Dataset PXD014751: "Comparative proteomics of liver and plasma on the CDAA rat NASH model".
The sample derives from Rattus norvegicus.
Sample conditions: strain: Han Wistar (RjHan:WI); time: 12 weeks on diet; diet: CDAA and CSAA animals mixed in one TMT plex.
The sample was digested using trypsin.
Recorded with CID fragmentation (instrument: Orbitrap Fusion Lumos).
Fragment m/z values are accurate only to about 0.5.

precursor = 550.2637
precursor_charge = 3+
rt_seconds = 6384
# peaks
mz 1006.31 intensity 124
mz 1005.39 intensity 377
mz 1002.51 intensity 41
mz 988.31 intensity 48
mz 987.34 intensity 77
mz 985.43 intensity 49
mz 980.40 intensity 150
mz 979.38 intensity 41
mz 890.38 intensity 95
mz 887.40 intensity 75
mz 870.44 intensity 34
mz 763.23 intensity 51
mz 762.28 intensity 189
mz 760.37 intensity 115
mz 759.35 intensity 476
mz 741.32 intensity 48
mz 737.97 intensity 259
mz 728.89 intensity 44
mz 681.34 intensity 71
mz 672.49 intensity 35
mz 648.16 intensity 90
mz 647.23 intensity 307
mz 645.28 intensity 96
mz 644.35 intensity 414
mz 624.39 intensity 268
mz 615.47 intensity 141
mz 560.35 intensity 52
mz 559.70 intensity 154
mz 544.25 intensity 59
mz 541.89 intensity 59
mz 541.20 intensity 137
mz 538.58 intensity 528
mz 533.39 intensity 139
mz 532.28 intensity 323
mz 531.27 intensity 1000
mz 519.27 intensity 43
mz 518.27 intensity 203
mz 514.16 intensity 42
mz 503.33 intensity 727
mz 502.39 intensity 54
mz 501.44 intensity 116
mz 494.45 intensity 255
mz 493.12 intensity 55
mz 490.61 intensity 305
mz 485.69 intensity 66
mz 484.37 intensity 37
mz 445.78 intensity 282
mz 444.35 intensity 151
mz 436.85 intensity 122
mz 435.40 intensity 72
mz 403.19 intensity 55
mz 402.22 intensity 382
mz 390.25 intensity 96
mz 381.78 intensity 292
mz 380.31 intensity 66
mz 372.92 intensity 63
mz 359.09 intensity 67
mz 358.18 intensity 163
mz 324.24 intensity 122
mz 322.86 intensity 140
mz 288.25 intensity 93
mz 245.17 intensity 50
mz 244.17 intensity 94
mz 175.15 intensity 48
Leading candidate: (tmt)-QC(cam)EDQDLENLR
Probability correct: 0.99
Calculated monoisotopic mass: 1647.7725 Da
Mass error: -2.0 ppm
Intensity explained: 78%
Source protein: Complement component C7 (C7, A0ABK0M8W6)
Species: Rattus norvegicus
Measured neutral mass: 1647.769 Da
Order not fixed by the main ion series: none
What each peak is: 175.15 y1, 288.25 y2, 322.86 y5^2, 324.24 b3^2, 358.18 b1, 380.31 y6^2, 381.78 b4^2, 402.22 y3, 403.19 y3 13C, 436.85 b5-18^2, 444.35 y7^2, 445.78 b5^2, 494.45 b6-18^2, 503.33 b6^2, 518.27 b2, 519.27 b2 13C, 531.27 y4, 532.28 y4 13C, 559.70 b7^2, 615.47 b8-18^2, 624.39 b8^2, 644.35 y5, 645.28 y5 13C, 647.23 b3, 648.16 b3 13C, 681.34 b9^2, 728.89 b10-18^2, 737.97 b10^2, 741.32 y6-18, 759.35 y6, 760.37 y6 13C, 762.28 b4, 763.23 b4 13C, 870.44 y7-17, 887.40 y7, 890.38 b5, 985.43 y8-17, 987.34 b6-18, 988.31 b6-18 13C, 1002.51 y8, 1005.39 b6, 1006.31 b6 13C